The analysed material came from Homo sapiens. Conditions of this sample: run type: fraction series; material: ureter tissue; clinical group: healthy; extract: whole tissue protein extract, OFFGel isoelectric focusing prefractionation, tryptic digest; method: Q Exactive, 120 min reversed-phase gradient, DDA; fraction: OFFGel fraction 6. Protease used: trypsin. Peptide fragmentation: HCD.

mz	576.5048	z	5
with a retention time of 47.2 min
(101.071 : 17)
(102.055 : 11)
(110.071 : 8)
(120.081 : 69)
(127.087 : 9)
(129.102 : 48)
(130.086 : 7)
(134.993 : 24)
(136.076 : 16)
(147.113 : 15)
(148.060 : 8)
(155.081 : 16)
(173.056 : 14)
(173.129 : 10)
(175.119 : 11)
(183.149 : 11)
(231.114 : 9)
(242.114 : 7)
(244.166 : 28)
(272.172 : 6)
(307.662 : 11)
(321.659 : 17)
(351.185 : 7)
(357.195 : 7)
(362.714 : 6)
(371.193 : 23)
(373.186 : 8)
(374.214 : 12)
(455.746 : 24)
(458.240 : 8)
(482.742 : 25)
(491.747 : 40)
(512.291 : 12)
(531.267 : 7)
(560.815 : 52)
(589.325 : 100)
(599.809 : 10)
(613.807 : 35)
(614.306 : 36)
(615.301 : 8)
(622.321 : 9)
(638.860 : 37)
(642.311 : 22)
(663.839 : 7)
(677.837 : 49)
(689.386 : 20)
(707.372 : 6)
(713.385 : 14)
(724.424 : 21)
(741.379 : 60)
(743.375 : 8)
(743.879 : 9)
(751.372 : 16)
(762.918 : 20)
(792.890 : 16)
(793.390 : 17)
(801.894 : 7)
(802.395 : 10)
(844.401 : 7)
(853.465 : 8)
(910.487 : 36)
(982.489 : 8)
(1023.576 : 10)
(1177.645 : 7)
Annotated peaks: y(1) at 175.119 | y(7) at 724.424 | y(7)++ at 362.714 | y(8) at 853.465 | y(9) at 910.487 | y(9)++ at 455.746 | y(10) at 1023.576 | y(10)++ at 512.291 | y(11)++ at 560.815 | y(11)+++ at 374.214 | y(12) at 1177.645 | y(12)++ at 589.325 | y(13)++ at 638.860 | y(14)++ at 689.386 | y(15)++ at 762.918 | b(5) at 642.311 | b(5)++ at 321.659 | b(6) at 741.379 | b(6)++ at 371.193 | b(9) at 982.489 | b(9)++ at 491.747 | b(11)++ at 613.807 | b(12)++ at 677.837 | b(13)++ at 751.372 | b(14)++ at 801.894 | b(9)-H2O++ at 482.742 | b(10)-H2O++ at 531.267 | b(14)-H2O++ at 792.890 | a(6) at 713.385 | internal-PG-CO at 127.087 | internal-PG at 155.081 | internal-PGS at 242.114 | internal-PFQ at 373.186 | immonium Q at 101.071 | immonium E at 102.055 | immonium H at 110.071 | immonium F at 120.081 | immonium Y at 136.076 | b(11)++ isotope at 614.306 | b(14)-H2O++ isotope at 793.390 | b(14)++ isotope at 802.395
Candidate: YRGQHVPGSPFQFTVGPLGEGGAHKVR [99%]
Modifications: none; Monoisotopic mass: 2877.4787 Da; Precursor error: +3.1 ppm; Matched intensity: 77%; Bond coverage: 14 of 26; Protein's organism: Homo sapiens; Observed mass: 2877.488 Da; Order not fixed by the main ion series: Y1-H5, P7-S9, P10-F11, G21-V26